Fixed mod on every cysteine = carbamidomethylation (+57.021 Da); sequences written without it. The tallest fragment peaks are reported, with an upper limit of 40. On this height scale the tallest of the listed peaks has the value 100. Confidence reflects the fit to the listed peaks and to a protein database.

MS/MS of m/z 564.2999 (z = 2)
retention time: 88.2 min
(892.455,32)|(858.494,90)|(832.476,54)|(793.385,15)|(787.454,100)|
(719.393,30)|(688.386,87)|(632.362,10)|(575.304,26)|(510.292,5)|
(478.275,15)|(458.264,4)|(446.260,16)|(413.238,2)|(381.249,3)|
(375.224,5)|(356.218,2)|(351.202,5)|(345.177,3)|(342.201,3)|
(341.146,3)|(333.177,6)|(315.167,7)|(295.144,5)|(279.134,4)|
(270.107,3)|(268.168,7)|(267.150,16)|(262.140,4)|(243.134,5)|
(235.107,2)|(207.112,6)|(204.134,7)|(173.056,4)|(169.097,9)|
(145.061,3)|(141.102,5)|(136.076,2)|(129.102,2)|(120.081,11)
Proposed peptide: (carb)-EPAVLELEGK
Reliability: high
Other candidates: none close
PTMs: carbamylation on the N-terminus; Monoisotopic mass: 1126.5870 Da; Matched intensity: 66%; Backbone bonds with an ion: 8 of 9; Organism: Homo sapiens
Ions assigned: 129.102 y1-H2O; 141.102 internal PA-CO; 145.061 a1; 169.097 internal PA; 173.056 b1; 204.134 y2; 243.134 internal LE; 268.168 internal PAV; 270.107 b2; 315.167 y3-H2O; 333.177 y3; 341.146 b3; 342.201 internal VLE; 356.218 internal LEL; 381.249 internal PAVL; 413.238 internal AVLE; 446.260 y4; 478.275 y9++; 510.292 internal PAVLE; 575.304 y5; 688.386 y6; 787.454 y7; 858.494 y8

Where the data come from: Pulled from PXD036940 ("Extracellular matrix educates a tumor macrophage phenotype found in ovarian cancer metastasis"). The sample comes from Homo sapiens. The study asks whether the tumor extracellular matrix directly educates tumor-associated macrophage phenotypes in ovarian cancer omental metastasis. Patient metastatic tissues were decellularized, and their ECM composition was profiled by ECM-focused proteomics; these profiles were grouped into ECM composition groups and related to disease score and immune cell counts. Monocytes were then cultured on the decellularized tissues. The peptides result from digestion with trypsin. Tandem mass spectra were obtained on Q Exactive.